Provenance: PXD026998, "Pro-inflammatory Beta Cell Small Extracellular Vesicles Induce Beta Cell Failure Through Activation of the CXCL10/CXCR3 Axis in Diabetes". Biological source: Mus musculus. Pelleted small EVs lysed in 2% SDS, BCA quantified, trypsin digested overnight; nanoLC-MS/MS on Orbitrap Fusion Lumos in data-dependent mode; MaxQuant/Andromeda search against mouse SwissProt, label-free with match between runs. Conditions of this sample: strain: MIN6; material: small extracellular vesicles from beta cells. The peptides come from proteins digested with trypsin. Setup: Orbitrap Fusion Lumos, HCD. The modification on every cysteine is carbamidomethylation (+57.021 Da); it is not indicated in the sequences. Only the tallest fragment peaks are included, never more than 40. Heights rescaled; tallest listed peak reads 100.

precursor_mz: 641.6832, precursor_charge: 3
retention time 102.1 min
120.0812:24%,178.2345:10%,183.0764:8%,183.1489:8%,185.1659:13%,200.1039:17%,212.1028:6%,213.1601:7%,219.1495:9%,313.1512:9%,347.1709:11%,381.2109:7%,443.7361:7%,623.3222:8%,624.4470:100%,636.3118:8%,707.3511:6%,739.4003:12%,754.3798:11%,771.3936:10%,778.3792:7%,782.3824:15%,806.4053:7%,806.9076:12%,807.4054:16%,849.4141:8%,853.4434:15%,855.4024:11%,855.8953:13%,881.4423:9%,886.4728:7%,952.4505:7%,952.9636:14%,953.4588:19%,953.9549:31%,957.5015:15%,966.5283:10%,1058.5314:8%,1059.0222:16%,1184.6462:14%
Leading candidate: VLDPNTVFALVN(-nh3)YISFK 35%
Ion assignments:
- F immonium, 120.0812
- a2, 185.1659
- b2, 213.1601
- internal PNT, 313.1512
- y3, 381.2109
- b7, 739.4003
- y6, 754.3798
- y7, 853.4434
- b8, 886.4728
- b9, 957.5015
- y8, 966.5283
- y10, 1184.6462